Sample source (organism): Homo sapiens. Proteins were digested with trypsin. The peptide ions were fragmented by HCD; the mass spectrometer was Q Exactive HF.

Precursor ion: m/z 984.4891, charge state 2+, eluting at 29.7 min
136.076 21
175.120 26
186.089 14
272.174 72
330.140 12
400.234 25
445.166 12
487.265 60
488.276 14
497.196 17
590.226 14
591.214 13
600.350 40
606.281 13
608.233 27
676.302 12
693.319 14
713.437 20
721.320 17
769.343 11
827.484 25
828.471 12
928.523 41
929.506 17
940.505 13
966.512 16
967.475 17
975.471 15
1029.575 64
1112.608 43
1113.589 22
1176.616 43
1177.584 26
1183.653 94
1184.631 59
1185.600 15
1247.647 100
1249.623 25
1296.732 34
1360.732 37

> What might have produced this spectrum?
YDGSGQIAM(ox)TTNLLSQPR
Probability correct: 99%

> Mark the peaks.
1247.647 = y11 | 1183.653 = y11-CH4SO | 272.174 = y2 | 1029.575 = y9 | 487.265 = y4 | 1176.616 = y10 | 1112.608 = y10-CH4SO | 928.523 = y8 | 600.350 = y5 | 1360.732 = y12 | 1296.732 = y12-CH4SO | 608.233 = b6 | 175.120 = y1 | 400.234 = y3 | 827.484 = y7 | 136.076 = Imm-Y | 713.437 = y6 | 721.320 = b7 | 975.471 = p-H2O^2+ | 186.089 = int. GQ | 590.226 = b6-H2O | 591.214 = b6-NH3

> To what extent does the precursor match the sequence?
+11.1 ppm, based on a calculated m/z of 984.4782.

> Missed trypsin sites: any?
Missed sites: 0.

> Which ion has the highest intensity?
Ion y11 is the peak at m/z 1247.647: the last 11 residues (AMTTNLLSQPR), charge 1+.

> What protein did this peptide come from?
Low-density lipoprotein receptor-related protein 2 (LRP2, P98164), residues 2621 to 2638.